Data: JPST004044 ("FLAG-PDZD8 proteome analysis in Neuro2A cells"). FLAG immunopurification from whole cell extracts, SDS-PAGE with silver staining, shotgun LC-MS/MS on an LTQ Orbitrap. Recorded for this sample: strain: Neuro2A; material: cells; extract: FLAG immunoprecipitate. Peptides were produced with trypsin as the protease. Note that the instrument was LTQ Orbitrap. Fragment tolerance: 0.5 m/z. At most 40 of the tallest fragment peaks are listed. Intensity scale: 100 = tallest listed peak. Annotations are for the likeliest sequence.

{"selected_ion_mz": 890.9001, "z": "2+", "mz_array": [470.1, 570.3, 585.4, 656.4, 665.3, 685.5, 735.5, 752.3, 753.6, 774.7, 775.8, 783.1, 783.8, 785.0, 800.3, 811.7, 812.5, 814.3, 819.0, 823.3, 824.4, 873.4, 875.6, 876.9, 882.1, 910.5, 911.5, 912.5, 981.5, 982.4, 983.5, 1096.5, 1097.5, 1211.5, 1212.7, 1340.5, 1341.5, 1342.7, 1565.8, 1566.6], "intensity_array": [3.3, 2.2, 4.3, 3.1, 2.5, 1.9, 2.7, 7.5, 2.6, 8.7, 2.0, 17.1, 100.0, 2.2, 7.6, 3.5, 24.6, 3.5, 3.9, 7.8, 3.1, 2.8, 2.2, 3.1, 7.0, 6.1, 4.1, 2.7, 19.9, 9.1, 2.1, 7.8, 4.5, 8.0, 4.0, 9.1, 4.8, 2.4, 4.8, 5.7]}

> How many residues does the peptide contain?
A total of 17 residues.

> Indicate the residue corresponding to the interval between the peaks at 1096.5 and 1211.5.
For a gap of 115.0, the match is aspartate (D), with residue mass 115.0.

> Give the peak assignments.
- 570.3: b5
- 665.3: y6
- 685.5: b6
- 752.3: y7
- 774.7: y15-H2O++ or y15-NH3++
- 783.8: y15++
- 800.3: b7
- 819.0: y16++
- 823.3: y8
- 824.4: y8 isotope
- 882.1: p-H2O++
- 910.5: y9
- 911.5: y9 isotope
- 981.5: y10
- 982.4: y10 isotope
- 1096.5: y11
- 1097.5: y11 isotope
- 1211.5: y12
- 1340.5: y13
- 1341.5: y13 isotope
- 1565.8: y15
- 1566.6: y15 isotope

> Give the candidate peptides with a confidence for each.
(cam)-SAPKEDDASASTSQSSR (0.85)

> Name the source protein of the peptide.
Eukaryotic translation initiation factor 4B (Eif4b, Q8BGD9), residues 340 to 356.

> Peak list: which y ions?
y6, y7, y8, y9, y10, y11, y12, y13, y15 and y16.